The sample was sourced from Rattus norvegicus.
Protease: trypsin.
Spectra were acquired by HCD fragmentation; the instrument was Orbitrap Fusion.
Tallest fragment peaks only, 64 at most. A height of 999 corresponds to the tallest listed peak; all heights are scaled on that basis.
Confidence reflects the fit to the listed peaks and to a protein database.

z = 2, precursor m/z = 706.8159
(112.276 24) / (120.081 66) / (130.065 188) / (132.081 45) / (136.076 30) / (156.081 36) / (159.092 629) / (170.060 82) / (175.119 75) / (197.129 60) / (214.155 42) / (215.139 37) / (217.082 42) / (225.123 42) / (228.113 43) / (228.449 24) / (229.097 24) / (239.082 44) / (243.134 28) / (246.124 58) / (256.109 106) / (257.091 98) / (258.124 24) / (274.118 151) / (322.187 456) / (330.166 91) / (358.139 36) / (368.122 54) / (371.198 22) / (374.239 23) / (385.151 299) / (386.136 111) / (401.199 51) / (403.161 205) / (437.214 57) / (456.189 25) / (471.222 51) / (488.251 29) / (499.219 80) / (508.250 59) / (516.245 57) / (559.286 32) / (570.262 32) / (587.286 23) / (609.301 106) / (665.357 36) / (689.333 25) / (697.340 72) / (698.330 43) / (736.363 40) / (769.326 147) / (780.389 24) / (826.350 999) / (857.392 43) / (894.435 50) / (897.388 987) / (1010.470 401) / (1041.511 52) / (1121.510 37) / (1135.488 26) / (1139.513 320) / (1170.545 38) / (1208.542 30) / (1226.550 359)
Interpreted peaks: 175.12 = y1 +R | 322.19 = y2 +F | 437.21 = y3 +D | 508.25 = y4 +A | 609.30 = y5 +T | 769.33 = y6 +C[Carbamidomethyl] | 826.35 = y7 +G | 897.39 = y8 +A | 1010.47 = y9 +L | 1139.51 = y10 +E | 570.26 = y10²⁺ | 1226.55 = y11 +S | 274.12 = b2 +WS | 403.16 = b3 +E | 516.25 = b4 +L | 587.29 = b5 +A | 1121.51 = y10-H2O | 1208.54 = y11-H2O | 256.11 = b2-H2O | 385.15 = b3-H2O | 246.12 = a2 | 488.25 = a4 | 559.29 = a5 | 215.14 = internal EL-CO | 217.08 = internal SE | 225.12 = internal EL-H2O | 243.13 = internal EL | 330.17 = internal SEL | 401.20 = internal SELA | 120.08 = imm F | 159.09 = imm W
Call: WSELAGC[Carbamidomethyl]TADFR (99%)
Molecular formula: C61H89N17O20S | Theoretical neutral mass: 1411.6190 Da | Mass error: -1.3 ppm | Intensity explained: 79% | Cleavages seen: 11 of 11 | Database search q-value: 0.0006 | From protein: Lman2 protein (Lman2, B0BNG3) | Protein's organism: Rattus norvegicus